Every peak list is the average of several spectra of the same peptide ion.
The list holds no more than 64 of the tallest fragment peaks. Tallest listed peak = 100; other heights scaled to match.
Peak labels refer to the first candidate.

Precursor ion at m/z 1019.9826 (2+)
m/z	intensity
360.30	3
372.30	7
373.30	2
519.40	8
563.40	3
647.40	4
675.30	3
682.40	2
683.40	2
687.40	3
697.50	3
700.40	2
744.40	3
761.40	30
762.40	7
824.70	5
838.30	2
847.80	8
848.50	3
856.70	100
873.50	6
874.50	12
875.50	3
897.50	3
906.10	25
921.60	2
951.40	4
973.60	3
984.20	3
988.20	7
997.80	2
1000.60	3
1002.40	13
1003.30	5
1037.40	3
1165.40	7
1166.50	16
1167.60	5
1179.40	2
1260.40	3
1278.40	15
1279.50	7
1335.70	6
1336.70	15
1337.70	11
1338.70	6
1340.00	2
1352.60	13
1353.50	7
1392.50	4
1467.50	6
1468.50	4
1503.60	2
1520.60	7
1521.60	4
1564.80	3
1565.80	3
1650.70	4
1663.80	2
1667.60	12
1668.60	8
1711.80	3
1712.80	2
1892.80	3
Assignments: 372.30: y3 +PQK, 647.40: y5 +QM(+15.99), 761.40: y6 +N, 874.50: y7 +I, 1037.40: y8 +Y, 1166.50: y9 +E, 1352.60: y10 +W, 1467.50: y11 +D, 1711.80: y13 +PF, 856.70: y13++, 906.10: y14++ +V, 687.40: b6, 873.50: b7 +W, 1002.40: b8 +E, 1165.40: b9 +Y, 1278.40: b10 +I, 1392.50: b11 +N, 1520.60: b12 +Q, 1667.60: b13 +M(+15.99), 1892.80: b15 +PQ, 744.40: y6-NH3, 1335.70: y10-NH3, 1260.40: b10-H2O, 1503.60: b12-NH3, 1650.70: b13-NH3, 847.80: y13-H2O++ or y13-NH3++, 373.30: y3 iso1, 762.40: y6 iso1, 875.50: y7 iso1, 1003.30: b8 iso1, 1167.60: y9 iso1, 1279.50: b10 iso1, 1353.50: y10 iso1, 1468.50: y11 iso1, 1521.60: b12 iso1, 1668.60: b13 iso1, 1712.80: y13 iso1
Candidate: IDVPFDWEYINQM(+15.99)PQK
Estimated probability: 0.99
PTMs: oxidation on M13
Formula: C94H135N21O28S
Theoretical neutral mass: 2037.9506 Da
Intensity explained: 77%
Cleavages seen: 12 of 15
Protein: Apolipoprotein B (APOB, P11682)
Location: 360-375
Taxon: Gallus gallus
Stretches of unproven order: I1-D2, P4-F5, P14-Q15

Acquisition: In terms of species, the sample is from Gallus gallus. The spectra were recorded with CID fragmentation. Fragment m/z values are accurate only to about 0.5.